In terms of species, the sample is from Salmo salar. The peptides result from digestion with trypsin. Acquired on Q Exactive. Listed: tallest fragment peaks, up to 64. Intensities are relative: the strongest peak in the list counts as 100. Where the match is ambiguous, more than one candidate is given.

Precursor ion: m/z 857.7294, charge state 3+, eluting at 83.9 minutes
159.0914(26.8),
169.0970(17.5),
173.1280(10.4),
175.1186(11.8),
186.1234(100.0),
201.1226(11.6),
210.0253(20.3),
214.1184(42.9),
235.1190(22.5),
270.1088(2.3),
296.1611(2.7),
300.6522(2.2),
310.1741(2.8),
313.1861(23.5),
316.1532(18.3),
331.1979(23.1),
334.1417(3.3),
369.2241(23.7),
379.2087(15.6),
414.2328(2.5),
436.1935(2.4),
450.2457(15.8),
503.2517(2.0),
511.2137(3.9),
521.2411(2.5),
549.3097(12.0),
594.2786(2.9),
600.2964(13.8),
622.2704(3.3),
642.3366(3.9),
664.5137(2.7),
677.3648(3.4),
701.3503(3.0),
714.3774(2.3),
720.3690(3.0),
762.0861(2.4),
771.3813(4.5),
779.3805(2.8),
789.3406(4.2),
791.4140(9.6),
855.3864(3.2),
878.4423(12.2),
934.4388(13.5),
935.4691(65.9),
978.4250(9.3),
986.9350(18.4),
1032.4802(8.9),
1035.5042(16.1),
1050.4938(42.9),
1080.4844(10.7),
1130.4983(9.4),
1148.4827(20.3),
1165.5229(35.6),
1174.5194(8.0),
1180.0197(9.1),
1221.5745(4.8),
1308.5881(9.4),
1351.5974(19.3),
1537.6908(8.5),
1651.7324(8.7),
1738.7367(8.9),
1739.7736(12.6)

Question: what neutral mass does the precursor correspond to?
2570.166 Da, found by subtracting 1.00728 from the m/z and multiplying the difference by 3.

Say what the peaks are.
{"186.1234": "a2", "935.4691": "y9", "214.1184": "b2", "1050.4938": "y10", "1165.5229": "y11", "159.0914": "imm(W)", "313.1861": "b3", "235.1190": "int. PH", "1148.4827": "y11-NH3", "1351.5974": "y12", "986.9350": "y17(2+)", "450.2457": "y4", "379.2087": "y3", "878.4423": "y8", "549.3097": "y5", "175.1186": "y1", "201.1226": "int. VT", "173.1280": "int. VT-CO", "791.4140": "y7", "978.4250": "y17-NH3(2+)", "1738.7367": "y15", "1032.4802": "y10-H2O", "1651.7324": "y14", "1537.6908": "y13", "677.3648": "y6", "622.2704": "int. PHSNW", "296.1611": "b3-NH3", "414.2328": "b4", "436.1935": "int. PHSN"}

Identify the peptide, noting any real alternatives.
- NVVTGQPHSNWWDN(deam)GSNQVAFGR: 99%

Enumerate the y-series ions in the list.
y1, y3, y4, y5, y6, y7, y8, y9, y10, y11, y12, y13, y14, y15 and y17.

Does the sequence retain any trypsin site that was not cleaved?
The peptide contains none.